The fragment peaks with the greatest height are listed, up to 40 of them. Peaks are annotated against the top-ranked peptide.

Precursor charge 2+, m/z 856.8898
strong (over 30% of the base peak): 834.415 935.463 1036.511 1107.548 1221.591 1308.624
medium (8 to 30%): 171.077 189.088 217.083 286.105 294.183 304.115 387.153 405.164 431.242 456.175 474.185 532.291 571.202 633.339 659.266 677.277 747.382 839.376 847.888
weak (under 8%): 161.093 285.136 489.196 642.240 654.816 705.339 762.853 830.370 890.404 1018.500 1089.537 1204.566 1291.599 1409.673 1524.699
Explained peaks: y2 = 294.183, y3 = 431.242, y4 = 532.291, y5 = 633.339, y6 = 747.382, y7 = 834.415, y8 = 935.463, y9 = 1036.511, y10 = 1107.548, y11 = 1221.591, y12 = 1308.624, y12 2+ = 654.816, y13 = 1409.673, y13 2+ = 705.339, y14 = 1524.699, y14 2+ = 762.853, b2 = 189.088, b3 = 304.115, b4 = 405.164, b7 = 677.277, y9-H2O = 1018.500, y10-H2O = 1089.537, y11-NH3 = 1204.566, y12-NH3 = 1291.599, b2-H2O = 171.077, b3-H2O = 286.105, b4-H2O = 387.153, b5-H2O = 474.185, b7-H2O = 659.266, a2 = 161.093, precursor-H2O 2+ = 847.888, int(TD) = 217.083, int(HF) = 285.136
Top hit: STDTSNATTSNTTHFK
Reliability: almost certain
Mods: none; Calculated mass: 1711.7649 Da; Error: +0.1 ppm; Bonds covered: 13 of 15; Protein's organism: Kuenenia stuttgartiensis; Peptide ends: one end was not made by the enzyme; Residues the ladder does not order: S1-T2, F15-K16

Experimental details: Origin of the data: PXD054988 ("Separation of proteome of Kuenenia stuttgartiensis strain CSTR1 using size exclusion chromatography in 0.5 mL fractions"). Derived from Candidatus Kuenenia stuttgartensis. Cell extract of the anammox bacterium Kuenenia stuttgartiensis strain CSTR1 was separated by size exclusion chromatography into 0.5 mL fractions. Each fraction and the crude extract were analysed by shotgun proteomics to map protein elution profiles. Sample conditions: run type: fraction series; strain: CSTR1; material: cell extract; extract: size exclusion fraction F3 (0.5 mL); fraction: F3. Protein cleavage by trypsin. The fragmentation method was HCD, and the measurements were made on Orbitrap Fusion.